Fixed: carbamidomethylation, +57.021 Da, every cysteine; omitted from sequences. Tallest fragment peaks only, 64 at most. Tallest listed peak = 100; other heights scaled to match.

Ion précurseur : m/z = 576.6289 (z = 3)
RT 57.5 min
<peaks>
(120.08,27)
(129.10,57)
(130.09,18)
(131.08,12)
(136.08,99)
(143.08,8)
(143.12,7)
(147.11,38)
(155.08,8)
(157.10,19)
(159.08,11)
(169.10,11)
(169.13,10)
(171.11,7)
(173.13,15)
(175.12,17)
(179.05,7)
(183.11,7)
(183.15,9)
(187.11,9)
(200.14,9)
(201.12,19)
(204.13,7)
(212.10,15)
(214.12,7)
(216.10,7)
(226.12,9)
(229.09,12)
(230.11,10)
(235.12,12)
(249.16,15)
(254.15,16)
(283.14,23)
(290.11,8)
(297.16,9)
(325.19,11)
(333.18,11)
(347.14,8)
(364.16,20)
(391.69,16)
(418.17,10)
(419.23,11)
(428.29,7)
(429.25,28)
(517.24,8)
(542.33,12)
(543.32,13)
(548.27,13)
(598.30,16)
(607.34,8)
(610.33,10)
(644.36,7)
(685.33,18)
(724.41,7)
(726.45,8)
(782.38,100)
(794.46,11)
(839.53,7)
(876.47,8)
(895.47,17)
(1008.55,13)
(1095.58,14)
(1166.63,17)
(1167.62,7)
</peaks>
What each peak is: a2 (129.10); y1-NH3 (130.09); internal AS-CO (131.08); imm(Y) (136.08); internal AA (143.08); y1 (147.11); b2 (157.10); internal AS (159.08); y2-H2O (200.14); y2-NH3 (201.12); internal AAS-H2O (212.10); b3 (214.12); internal GGN (229.09); internal AAS (230.11); internal PH (235.12); internal PHE (364.16); y7 2+ (391.69); y4 (419.23); y5 (548.27); y12-H2O 2+ (610.33); y6 (685.33); y7 (782.38); y8 (895.47); y9 (1008.55); y10 (1095.58); y11 (1166.63)
Suggested sequence: VGGNYAASLLPHENSAK
Reliability: very strong, 99%
Other possibilities: none close
PTMs: none
Molecular formula: C75H118N22O25
Error: +0.6 ppm
Cleavages seen: 11 of 16
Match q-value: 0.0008
Order taken from the database: V1-G2, N4-A6, N14-A16

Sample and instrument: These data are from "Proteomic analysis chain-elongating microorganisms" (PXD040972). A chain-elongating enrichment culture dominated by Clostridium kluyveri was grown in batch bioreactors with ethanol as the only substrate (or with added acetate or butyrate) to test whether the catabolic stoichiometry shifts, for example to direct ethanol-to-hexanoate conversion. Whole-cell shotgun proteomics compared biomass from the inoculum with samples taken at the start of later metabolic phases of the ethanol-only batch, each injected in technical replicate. Peptides were generated by digestion with trypsin. These are HCD spectra acquired on Q Exactive.